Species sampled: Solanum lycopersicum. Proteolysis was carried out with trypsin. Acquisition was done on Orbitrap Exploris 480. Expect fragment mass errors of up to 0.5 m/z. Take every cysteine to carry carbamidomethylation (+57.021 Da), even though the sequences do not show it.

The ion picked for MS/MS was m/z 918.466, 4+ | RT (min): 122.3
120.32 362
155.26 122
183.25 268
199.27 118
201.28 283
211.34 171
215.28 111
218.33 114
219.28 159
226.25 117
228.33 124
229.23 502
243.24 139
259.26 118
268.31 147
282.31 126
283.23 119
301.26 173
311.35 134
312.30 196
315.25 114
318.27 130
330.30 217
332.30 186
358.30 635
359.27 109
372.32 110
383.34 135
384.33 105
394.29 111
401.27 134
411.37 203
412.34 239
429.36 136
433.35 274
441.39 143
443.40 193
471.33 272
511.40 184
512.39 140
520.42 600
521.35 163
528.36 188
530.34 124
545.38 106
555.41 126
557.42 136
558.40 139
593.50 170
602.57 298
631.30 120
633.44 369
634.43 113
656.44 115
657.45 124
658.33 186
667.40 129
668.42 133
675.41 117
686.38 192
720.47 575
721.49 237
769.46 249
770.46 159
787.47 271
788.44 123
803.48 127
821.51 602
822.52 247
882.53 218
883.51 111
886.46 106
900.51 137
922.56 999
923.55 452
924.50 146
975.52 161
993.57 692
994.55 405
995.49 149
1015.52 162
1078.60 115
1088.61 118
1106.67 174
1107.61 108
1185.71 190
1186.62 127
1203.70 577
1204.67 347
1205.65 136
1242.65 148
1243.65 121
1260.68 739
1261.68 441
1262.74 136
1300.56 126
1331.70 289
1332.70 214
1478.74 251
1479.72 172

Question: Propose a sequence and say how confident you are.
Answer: VEEISQTIDSESFTVQNSVVFAGPLATTSISTNAK - 99%

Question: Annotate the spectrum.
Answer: 922.56 -> y(9), 1260.68 -> y(13), 993.57 -> y(10), 358.30 -> b(3), 821.51 -> y(8), 520.42 -> y(5), 1203.70 -> y(12), 720.47 -> y(7), 229.23 -> b(2), 923.55 -> y(9) 13C, 1261.68 -> y(13) 13C, 994.55 -> y(10) 13C, 633.44 -> y(6), 120.32 -> F immonium, 1204.67 -> y(12) 13C, 602.57 -> y(12) 2+, 1331.70 -> y(14), 201.28 -> a(2) or y(2)-NH3, 433.35 -> y(4), 471.33 -> b(4), 787.47 -> b(7), 1478.74 -> y(15), 769.46 -> b(7)-H2O, 822.52 -> y(8) 13C, 721.49 -> y(7) 13C, 882.53 -> y(18) 2+ or b(8)-H2O, 330.30 -> a(3), 1332.70 -> y(14) 13C, 411.37 -> y(8) 2+, 686.38 -> b(6), 1185.71 -> y(12)-H2O, 332.30 -> y(3), 1106.67 -> y(11), 1479.72 -> y(15) 13C, 521.35 -> y(5) 13C, 1015.52 -> b(9), 558.40 -> b(5), 900.51 -> b(8), 668.42 -> b(6)-H2O, 1186.62 -> y(12)-H2O 13C, 803.48 -> y(8)-H2O, 530.34 -> a(5), 788.44 -> b(7) 13C, 218.33 -> y(2), 315.25 -> y(3)-NH3, 634.43 -> y(6) 13C, 359.27 -> b(3) 13C, 1107.61 -> y(11) 13C

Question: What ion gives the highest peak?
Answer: The ion observed at m/z 922.56 is y(9). It represents the last 9 residues (TTSISTNAK), charge 1+.

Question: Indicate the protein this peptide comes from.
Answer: Plastid lipid associated protein CHRC (ChrC, Q0ZPA3), residues 178 to 212.